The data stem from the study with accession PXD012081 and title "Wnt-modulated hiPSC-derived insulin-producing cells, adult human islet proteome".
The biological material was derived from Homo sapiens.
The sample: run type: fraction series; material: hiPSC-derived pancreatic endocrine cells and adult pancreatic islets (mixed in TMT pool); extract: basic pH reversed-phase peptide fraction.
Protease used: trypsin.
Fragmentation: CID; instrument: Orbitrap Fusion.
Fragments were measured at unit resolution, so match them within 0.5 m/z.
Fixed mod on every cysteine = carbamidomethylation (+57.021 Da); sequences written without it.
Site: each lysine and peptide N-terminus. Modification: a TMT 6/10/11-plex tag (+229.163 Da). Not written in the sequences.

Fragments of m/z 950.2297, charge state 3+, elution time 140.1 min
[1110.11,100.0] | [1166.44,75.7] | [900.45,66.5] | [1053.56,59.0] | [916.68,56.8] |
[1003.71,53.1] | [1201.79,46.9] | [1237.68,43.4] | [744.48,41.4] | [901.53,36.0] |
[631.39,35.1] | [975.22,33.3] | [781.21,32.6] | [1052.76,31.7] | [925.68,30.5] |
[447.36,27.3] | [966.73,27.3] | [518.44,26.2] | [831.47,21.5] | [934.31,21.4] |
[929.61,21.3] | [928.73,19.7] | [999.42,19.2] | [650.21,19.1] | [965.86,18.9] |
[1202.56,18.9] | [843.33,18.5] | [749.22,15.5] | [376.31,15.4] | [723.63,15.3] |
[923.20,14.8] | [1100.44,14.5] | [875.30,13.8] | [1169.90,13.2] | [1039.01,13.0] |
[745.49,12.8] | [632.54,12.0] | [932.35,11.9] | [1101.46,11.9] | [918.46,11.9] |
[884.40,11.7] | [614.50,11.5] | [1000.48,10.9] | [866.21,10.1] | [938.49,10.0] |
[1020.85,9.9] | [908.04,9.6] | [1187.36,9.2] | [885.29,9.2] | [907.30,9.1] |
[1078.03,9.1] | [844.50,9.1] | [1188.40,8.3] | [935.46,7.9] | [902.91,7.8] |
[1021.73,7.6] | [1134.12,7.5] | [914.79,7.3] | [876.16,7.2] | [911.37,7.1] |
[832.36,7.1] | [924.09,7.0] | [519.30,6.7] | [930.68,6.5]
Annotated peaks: {"376.31": "y1 +K", "447.36": "y2 +A", "518.44": "y3 +A", "631.39": "y4 +L", "744.48": "y5 +L", "843.33": "y6 +V", "900.45": "y7 +G", "650.21": "b8^2", "723.63": "b9^2 +M(ox)", "781.21": "b10^2 +D", "831.47": "b11^2 +T", "925.68": "b13^2 +ST", "975.22": "b14^2 +V", "1003.71": "b15^2 +G", "1053.56": "b16^2 +V", "1110.11": "b17^2 +L", "1166.44": "b18^2 +L", "1201.79": "b19^2 +A", "1237.68": "b20^2 +A", "916.68": "b13-H2O^2", "614.50": "b7^2 or y4-NH3", "875.30": "b12^2 or y15^2", "519.30": "y3 isotope", "632.54": "y4 isotope", "745.49": "y5 isotope", "844.50": "y6 isotope", "901.53": "y7 isotope"}
Top candidate: KAVQLTQAM(ox)DTSTVGVLLAAK
Conf.: 0.99
Mods: oxidation on M9 | Intensity explained: 66% | Bond coverage: 12 of 20 | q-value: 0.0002 | Species: Homo sapiens | Neutral mass: 2847.667 Da | Order taken from the database: K1-A8, S12-T13